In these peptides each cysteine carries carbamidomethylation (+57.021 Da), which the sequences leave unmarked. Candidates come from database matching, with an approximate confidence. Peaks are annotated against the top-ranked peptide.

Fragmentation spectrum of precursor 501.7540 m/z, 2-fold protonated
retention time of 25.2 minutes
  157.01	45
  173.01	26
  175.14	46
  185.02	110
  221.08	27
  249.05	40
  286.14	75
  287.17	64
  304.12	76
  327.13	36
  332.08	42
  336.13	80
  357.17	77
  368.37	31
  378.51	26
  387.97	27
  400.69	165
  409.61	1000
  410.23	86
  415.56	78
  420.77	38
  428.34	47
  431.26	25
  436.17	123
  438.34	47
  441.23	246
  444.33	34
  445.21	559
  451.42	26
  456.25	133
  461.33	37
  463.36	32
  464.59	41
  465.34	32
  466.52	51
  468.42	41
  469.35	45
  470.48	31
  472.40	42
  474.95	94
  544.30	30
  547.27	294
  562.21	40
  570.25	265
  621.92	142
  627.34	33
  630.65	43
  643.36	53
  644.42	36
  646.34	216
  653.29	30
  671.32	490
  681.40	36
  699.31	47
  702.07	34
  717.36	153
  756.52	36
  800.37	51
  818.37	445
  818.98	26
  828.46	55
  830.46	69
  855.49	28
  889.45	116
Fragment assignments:
175.14,y1
441.23,y3
570.25,y4
671.32,y5
818.37,y6
409.61,y6(2+)
889.45,y7
445.21,y7(2+)
185.02,b2
562.21,b5
699.31,b6
828.46,b7
653.29,y5-18
400.69,y6-18(2+)
436.17,y7-18(2+)
544.30,b5-18
681.40,b6-18
Interpretation: IAFTEHER
Confidence: secure
Calculated monoisotopic mass: 1001.4930 Da
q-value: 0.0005
Precursor neutral mass: 1001.493 Da
Stretches of unproven order: none

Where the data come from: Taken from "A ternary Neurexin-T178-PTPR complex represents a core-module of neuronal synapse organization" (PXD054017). The study covers Mus musculus and Rattus norvegicus. Sample conditions: material: brain membrane fraction; treatment: affinity purification with anti-NRX1-3; method: Orbitrap Elite, CID top10. Enzymatic digestion was performed using trypsin. Fragment ions were generated by CID. Low-resolution MS/MS; allow 0.5 m/z on fragment masses.